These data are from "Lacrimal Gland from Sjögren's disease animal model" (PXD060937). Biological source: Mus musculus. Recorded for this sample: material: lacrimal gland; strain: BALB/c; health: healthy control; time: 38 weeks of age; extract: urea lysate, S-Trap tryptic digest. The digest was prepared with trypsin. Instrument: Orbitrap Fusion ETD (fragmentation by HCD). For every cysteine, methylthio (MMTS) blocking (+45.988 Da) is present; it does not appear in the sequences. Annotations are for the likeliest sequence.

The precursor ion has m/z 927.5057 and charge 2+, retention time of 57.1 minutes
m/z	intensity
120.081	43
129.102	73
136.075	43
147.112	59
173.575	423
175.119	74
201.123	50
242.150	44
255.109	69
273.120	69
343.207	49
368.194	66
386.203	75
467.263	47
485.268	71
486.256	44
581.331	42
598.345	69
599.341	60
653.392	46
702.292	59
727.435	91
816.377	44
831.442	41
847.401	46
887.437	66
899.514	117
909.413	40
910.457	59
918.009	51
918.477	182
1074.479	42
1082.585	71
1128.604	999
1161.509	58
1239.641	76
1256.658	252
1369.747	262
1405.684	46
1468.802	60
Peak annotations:
* 175.12 = y(1)
* 831.44 = y(7)
* 918.48 = y(8)
* 1128.60 = y(10)
* 1256.66 = y(11)
* 1369.75 = y(12)
* 1468.80 = y(13)
* 273.12 = b(3)
* 386.20 = b(4)
* 485.27 = b(5)
* 598.35 = b(6)
* 1239.64 = y(11)-NH3
* 255.11 = b(3)-H2O
* 368.19 = b(4)-H2O
* 467.26 = b(5)-H2O
* 581.33 = b(6)-NH3
* 201.12 = internal SL
* 242.15 = internal LQ
Top hit: ANSLVLQPISQSQAEIR
Estimated probability: 99%
Modified residues: none
Chemical formula: C79H136N24O27
Mass error: -2.1 ppm
Cleavages seen: 8 of 16
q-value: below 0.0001
Protein: Putative pre-mRNA-splicing factor ATP-dependent RNA helicase DHX32 (Dhx32, Q8BZS9)
Neutral mass: 1852.997 Da
Residues the ladder does not order: A1-S3, P8-I9, Q11-I16